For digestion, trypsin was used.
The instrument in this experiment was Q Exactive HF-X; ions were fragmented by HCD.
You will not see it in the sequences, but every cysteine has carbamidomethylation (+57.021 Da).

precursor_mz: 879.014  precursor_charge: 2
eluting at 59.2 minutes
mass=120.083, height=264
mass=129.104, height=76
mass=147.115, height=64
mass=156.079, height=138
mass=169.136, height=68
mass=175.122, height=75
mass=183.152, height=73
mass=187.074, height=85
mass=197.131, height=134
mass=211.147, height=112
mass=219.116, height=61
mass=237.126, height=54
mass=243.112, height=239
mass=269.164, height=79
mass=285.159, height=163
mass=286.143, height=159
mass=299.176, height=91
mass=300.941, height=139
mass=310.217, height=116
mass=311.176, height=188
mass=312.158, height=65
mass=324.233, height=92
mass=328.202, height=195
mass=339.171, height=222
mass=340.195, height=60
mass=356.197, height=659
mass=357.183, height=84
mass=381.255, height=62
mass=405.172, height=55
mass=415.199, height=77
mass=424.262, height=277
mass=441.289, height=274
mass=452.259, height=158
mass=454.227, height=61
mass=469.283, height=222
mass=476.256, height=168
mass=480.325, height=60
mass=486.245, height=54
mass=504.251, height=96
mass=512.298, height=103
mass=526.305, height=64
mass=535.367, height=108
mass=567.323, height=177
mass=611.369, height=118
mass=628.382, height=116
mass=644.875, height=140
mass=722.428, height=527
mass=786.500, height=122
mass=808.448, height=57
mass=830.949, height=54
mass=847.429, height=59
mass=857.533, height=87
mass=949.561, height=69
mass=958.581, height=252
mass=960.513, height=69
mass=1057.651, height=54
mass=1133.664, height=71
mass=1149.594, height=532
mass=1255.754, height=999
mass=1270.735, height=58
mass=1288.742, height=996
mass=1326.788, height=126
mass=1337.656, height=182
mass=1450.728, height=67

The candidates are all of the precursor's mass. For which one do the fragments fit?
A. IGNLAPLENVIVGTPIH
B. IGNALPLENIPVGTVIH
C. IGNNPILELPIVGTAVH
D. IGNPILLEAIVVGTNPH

Which one? B, IGNALPLENIPVGTVIH. Counting the matched b and y ions gives 8 for A, 10 for B, 3 for C and 2 for D.

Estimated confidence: 99%
Peak labels:
b13 1288.742
b4 356.197
y7 722.428
int NIPV 424.262
a5 441.289
int GNA 243.112
b5 469.283
b4-NH3 339.171
a4 328.202
int PLENI 567.323
b3 285.159
b5-NH3 452.259
y12++ 644.875
y1 156.079
int IPV 310.217
int LPL 324.233
int NAL 299.176
int LEN 357.183
y2 269.164
y9 949.561
y5 526.305
b13-H2O 1270.735